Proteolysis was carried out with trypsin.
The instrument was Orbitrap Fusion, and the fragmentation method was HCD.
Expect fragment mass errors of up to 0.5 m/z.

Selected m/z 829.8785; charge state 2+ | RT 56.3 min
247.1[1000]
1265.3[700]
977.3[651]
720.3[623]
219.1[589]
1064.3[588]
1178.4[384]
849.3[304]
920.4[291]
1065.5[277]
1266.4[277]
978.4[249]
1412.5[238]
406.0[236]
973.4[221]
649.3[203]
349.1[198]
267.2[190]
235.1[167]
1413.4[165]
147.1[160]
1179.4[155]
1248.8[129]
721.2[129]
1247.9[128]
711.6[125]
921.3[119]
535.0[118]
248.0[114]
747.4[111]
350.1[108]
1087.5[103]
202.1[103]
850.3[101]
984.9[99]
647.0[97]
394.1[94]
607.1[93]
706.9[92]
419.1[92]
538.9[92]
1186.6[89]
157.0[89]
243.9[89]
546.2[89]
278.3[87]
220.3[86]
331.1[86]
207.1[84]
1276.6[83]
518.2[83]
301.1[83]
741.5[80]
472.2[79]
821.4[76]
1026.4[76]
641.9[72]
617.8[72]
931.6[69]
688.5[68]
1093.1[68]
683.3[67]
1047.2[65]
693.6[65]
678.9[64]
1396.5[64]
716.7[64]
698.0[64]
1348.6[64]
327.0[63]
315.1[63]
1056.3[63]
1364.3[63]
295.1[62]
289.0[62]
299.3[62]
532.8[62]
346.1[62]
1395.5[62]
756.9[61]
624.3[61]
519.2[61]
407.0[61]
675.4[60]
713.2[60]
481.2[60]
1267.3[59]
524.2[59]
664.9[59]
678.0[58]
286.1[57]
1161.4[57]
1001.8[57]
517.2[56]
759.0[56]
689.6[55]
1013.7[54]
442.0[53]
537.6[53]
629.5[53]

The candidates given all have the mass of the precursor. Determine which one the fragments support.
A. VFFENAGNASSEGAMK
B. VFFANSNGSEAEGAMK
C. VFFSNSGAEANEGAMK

Result: C, VFFSNSGAEANEGAMK.

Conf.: confident, 99%
Assignments: 147.1 is y(1) | 349.1 is y(3) | 406.0 is y(4) | 535.0 is y(5) | 649.3 is y(6) | 720.3 is y(7) | 849.3 is y(8) | 920.4 is y(9) | 977.3 is y(10) | 1064.3 is y(11) | 532.8 is y(11)++ | 1178.4 is y(12) | 1265.3 is y(13) | 1412.5 is y(14) | 706.9 is y(14)++ | 247.1 is b(2) | 394.1 is b(3) | 481.2 is b(4) | 331.1 is y(3)-H2O | 517.2 is y(5)-H2O | 518.2 is y(5)-NH3 | 1161.4 is y(12)-NH3 | 1395.5 is y(14)-NH3 | 219.1 is a(2) | 407.0 is y(4) M+1 | 850.3 is y(8) M+1 | 978.4 is y(10) M+1 | 1065.5 is y(11) M+1 | 1179.4 is y(12) M+1 | 1266.4 is y(13) M+1 | 1396.5 is y(14)-NH3 M+1 | 1413.4 is y(14) M+1